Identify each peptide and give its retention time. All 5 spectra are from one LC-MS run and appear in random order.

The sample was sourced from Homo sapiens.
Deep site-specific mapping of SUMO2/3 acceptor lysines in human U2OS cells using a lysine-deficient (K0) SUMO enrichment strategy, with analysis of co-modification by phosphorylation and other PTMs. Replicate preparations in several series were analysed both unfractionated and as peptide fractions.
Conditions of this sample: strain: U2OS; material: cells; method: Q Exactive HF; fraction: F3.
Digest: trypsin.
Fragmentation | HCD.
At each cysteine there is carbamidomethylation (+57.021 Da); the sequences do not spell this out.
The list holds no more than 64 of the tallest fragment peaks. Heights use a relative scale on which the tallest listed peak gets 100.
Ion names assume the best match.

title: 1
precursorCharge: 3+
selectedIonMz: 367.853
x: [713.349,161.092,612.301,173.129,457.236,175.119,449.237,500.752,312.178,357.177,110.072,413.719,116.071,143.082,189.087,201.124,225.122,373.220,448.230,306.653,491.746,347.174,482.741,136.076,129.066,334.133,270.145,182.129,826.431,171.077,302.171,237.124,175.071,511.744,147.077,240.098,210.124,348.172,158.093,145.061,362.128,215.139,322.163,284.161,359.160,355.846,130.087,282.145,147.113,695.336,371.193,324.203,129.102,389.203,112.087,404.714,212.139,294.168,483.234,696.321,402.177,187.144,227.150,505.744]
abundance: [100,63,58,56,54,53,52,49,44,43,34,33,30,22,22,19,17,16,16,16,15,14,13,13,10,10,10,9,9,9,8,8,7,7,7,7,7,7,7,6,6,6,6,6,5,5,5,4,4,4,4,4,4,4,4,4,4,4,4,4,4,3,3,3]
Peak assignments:
110.072,imm(H)
112.087,imm(R-NH3)
136.076,imm(Y)
147.077,int. SS-CO
158.093,y1-NH3+
161.092,a2+
171.077,b2-H2O+
173.129,int. SL-CO
175.071,int. SS
175.119,y1+
187.144,int. LT-CO
189.087,b2+
201.124,int. SL
215.139,int. LT
225.122,y3++
284.161,int. SLT-H2O
294.168,y2-H2O+
302.171,int. SLT
306.653,y4++
312.178,y2+
348.172,y5-H2O++
357.177,y5++
371.193,b4-H2O+
389.203,b4+
402.177,int. TYH
404.714,y6-H2O++
413.719,y6++
448.230,y7-H2O++
449.237,y3+
457.236,y7++
491.746,y8-H2O++
500.752,y8++
612.301,y4+
695.336,y5-H2O+
696.321,y5-NH3+
713.349,y5+
826.431,y6+
Peptide matches: {"TSSLTYHHR": "almost certain, 99%"}
RT: 7.7 min

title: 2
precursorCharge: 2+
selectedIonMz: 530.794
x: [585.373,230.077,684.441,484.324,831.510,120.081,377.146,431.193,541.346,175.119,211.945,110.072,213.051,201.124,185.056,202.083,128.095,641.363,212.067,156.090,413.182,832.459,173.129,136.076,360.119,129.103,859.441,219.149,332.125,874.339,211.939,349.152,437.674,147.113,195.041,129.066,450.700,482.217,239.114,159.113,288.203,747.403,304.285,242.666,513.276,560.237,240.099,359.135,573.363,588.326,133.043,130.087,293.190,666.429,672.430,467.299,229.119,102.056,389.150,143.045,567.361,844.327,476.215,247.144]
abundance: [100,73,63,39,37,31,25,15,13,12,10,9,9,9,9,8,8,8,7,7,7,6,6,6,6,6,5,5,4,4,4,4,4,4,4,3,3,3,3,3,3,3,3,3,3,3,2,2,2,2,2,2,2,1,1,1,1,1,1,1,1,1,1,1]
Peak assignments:
120.081,imm(F)
173.129,int. VT-CO
175.119,y1+
201.124,int. VT
202.083,a2+
212.067,b2-H2O+
213.051,b2-NH3+
219.149,int. FV-CO
230.077,b2+
242.666,y4++
247.144,int. FV
288.203,y2+
293.190,y5++
349.152,a3+
359.135,b3-H2O+
360.119,b3-NH3+
377.146,b3+
467.299,y4-NH3+
476.215,b4+
484.324,y4+
560.237,b5-NH3+
567.361,y5-H2O+
585.373,y5+
666.429,y6-H2O+
684.441,y6+
831.510,y7+
Peptide matches: {"DNFVTPVIR": "almost certain, 99%"}
RT: 44.2 min

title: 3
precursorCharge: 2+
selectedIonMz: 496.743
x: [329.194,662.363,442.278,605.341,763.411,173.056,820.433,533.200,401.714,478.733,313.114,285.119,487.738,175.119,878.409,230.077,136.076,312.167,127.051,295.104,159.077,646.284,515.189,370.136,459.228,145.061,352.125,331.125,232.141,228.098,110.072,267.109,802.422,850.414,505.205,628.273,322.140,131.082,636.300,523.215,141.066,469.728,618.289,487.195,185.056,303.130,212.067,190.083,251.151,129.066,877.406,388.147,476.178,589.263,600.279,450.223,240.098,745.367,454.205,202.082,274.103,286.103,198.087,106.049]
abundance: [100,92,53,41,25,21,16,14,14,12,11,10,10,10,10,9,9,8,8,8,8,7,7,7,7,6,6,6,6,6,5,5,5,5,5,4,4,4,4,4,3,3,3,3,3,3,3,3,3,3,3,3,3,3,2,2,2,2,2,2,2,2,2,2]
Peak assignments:
131.082,int. GT-CO
136.076,imm(Y)
141.066,int. GT-H2O
145.061,a2+
159.077,int. GT
173.056,b2+
175.119,y1+
202.082,a3+
212.067,b3-H2O+
230.077,b3+
232.141,y2+
274.103,int. N(deam)GT
303.130,a4+
312.167,y3-NH3+
313.114,b4-H2O+
322.140,int. TGY
329.194,y3+
331.125,b4+
370.136,b5-H2O+
388.147,b5+
401.714,y8-H2O++
442.278,y4+
459.228,y9-H2O++
487.738,precursor-H2O++
533.200,b6-H2O+
605.341,y5+
646.284,b7-H2O+
662.363,y6+
763.411,y7+
802.422,y8-H2O+
820.433,y8+
Peptide matches: {"GN(deam)GTGYLPGR": "almost certain, 99%"}
RT: 26.1 min

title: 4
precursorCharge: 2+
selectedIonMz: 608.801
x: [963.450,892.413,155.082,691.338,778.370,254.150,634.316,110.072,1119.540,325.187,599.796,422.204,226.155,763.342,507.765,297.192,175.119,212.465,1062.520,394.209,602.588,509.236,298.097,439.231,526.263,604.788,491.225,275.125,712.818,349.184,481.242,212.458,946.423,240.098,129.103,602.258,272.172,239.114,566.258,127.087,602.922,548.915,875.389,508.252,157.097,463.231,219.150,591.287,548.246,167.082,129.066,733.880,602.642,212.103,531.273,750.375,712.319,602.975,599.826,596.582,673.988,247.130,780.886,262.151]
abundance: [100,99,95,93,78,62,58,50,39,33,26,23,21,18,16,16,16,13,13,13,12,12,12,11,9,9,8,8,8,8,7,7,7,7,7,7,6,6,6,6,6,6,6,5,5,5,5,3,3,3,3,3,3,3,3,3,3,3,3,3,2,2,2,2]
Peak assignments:
127.087,a2+
129.103,int. GV-CO
155.082,b2+
157.097,int. GV
175.119,y1+
226.155,a3+
254.150,b3+
262.151,y2+
297.192,a4+
325.187,b4+
349.184,y3+
422.204,b5-NH3+
439.231,b5+
508.252,b6-H2O+
509.236,b6-NH3+
526.263,b6+
566.258,b7-NH3+
599.796,precursor-H2O++
634.316,y6+
691.338,y7+
778.370,y8+
875.389,y9-NH3+
892.413,y9+
946.423,y10-NH3+
963.450,y10+
1062.520,y11+
1119.540,y12+
Peptide matches: {"PGVANSGPSTSSR": "almost certain, 99%"}
RT: 11.6 min

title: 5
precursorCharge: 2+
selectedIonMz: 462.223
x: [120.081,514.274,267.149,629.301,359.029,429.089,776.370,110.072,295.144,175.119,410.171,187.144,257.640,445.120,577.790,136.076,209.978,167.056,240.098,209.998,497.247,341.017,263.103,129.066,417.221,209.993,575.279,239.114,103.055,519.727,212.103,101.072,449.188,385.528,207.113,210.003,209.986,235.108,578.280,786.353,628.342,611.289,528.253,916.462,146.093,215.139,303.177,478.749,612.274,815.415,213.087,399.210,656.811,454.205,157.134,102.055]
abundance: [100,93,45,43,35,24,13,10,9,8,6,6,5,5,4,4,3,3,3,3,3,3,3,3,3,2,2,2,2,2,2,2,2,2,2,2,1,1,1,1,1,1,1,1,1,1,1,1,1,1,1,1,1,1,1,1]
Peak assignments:
101.072,imm(Q)
120.081,imm(F)
175.119,y1+
212.103,int. PN
213.087,int. DP
235.108,int. FD-CO
257.640,y4++
263.103,int. FD
267.149,a2+
295.144,b2+
303.177,y2+
399.210,y3-H2O+
410.171,b3+
417.221,y3+
497.247,y4-NH3+
514.274,y4+
611.289,y5-H2O+
612.274,y5-NH3+
629.301,y5+
776.370,y6+
Peptide matches: {"FFDPNQR": "almost certain, 99%"}
RT: 25.5 min